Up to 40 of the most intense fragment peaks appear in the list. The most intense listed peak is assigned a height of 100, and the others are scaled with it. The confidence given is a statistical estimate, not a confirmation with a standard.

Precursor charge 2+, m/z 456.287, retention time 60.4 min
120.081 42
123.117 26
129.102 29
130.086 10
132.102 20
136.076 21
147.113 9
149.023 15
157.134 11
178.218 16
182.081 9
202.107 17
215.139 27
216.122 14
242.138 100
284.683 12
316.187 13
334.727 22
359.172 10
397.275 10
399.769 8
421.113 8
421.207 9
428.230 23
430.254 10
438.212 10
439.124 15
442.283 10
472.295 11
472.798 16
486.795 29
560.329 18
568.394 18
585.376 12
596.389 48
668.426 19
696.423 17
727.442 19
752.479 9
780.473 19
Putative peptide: ALARALPSI
Posterior probability: 90%
Elemental formula: C41H74N12O11 | From protein: Lipopolysaccharide-binding protein (LBP, P18428) | Protein positions: 3-11 | Observed mass: 910.559 Da | Residues whose order the peaks leave open: A1-L2, A3-L6, P7-S8
Interpreted peaks: y1 (132.102) | y3 (316.187) | y7 (727.442) | b6 (596.389) | b8 (780.473) | a2 (157.134) | a6 (568.394) | a8 (752.479)

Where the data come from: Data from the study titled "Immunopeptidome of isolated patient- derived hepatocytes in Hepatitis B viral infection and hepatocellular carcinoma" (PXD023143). Sample source (organism): Homo sapiens. Take into account that no protease digestion was applied to these peptides. Setup: Orbitrap Fusion Lumos, HCD.